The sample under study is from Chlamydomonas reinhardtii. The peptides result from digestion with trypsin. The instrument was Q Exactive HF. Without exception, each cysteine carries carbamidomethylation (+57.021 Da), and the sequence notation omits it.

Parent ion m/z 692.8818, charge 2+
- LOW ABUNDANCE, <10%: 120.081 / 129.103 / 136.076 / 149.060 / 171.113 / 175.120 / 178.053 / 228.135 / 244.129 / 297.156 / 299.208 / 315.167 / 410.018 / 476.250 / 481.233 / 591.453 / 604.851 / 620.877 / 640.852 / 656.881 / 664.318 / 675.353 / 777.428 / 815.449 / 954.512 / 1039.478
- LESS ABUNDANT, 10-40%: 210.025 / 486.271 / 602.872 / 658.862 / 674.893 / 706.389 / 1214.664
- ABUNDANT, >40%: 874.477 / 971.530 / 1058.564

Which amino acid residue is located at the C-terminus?
R, that is, arginine.

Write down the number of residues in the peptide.
Residues: 14.

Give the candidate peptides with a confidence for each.
VAGVSPPAPSLFSR
Assignment confidence: 99%
Other possibilities: none in contention

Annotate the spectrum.
175.120 -> y1, 706.389 -> y6, 777.428 -> y7, 874.477 -> y8, 971.530 -> y9, 486.271 -> y9 2+, 1058.564 -> y10, 1214.664 -> y12, 171.113 -> b2, 228.135 -> b3, 954.512 -> y9-NH3, 244.129 -> internal GVS, 315.167 -> internal AGVS, 120.081 -> imm(F)